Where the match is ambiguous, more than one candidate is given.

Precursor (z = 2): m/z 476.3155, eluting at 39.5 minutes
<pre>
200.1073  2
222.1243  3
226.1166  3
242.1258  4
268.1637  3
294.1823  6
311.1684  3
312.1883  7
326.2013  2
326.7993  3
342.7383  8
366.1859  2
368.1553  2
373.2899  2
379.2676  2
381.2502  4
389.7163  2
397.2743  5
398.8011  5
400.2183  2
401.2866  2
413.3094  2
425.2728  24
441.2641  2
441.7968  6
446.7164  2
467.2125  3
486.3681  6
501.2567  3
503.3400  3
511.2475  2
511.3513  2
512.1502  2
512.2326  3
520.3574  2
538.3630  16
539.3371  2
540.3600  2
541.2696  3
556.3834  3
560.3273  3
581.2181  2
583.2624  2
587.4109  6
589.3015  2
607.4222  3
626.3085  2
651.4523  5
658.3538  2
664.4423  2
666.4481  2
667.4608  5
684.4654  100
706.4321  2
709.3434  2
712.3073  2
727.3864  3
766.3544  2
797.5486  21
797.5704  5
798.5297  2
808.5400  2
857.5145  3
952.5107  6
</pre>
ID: GPLPTILIK
ID confidence: high, 98%
PTMs: none
Intensity explained: 54%
Backbone bonds with an ion: 4 of 8
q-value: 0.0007
Protein's organism: Caulobacter vibrioides
Stretches of unproven order: G1-P2, I6-K9
What each peak is:
<pre>
200.1073  2 unknown
222.1243  3 unknown
226.1166  3 unknown
242.1258  4 unknown
268.1637  3 b3
294.1823  6 unknown
311.1684  3 unknown
312.1883  7 unknown
326.2013  2 unknown
326.7993  3 unknown
342.7383  8 y6++
366.1859  2 unknown
368.1553  2 unknown
373.2899  2 unknown
379.2676  2 unknown
381.2502  4 unknown
389.7163  2 unknown
397.2743  5 unknown
398.8011  5 unknown
400.2183  2 unknown
401.2866  2 unknown
413.3094  2 unknown
425.2728  24 int LPTI
441.2641  2 unknown
441.7968  6 unknown
446.7164  2 unknown
467.2125  3 unknown
486.3681  6 y4
501.2567  3 unknown
503.3400  3 unknown
511.2475  2 unknown
511.3513  2 unknown
512.1502  2 unknown
512.2326  3 unknown
520.3574  2 unknown
538.3630  16 int PTILI
539.3371  2 unknown
540.3600  2 unknown
541.2696  3 unknown
556.3834  3 unknown
560.3273  3 unknown
581.2181  2 unknown
583.2624  2 unknown
587.4109  6 y5
589.3015  2 unknown
607.4222  3 unknown
626.3085  2 unknown
651.4523  5 unknown
658.3538  2 unknown
664.4423  2 unknown
666.4481  2 y6-H2O
667.4608  5 unknown
684.4654  100 y6
706.4321  2 unknown
709.3434  2 unknown
712.3073  2 unknown
727.3864  3 unknown
766.3544  2 unknown
797.5486  21 y7
797.5704  5 unknown
798.5297  2 unknown
808.5400  2 unknown
857.5145  3 unknown
952.5107  6 unknown
</pre>

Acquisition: The sample derives from Caulobacter vibrioides NA1000. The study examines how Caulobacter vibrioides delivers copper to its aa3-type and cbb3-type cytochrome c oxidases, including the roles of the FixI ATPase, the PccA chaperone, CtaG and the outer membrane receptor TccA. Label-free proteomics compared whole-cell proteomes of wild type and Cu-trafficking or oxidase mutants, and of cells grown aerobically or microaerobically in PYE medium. Recorded for this sample: strain: NA1000; material: whole cells. Peptides were produced with trypsin as the protease. Mass spectrometer: timsTOF Pro.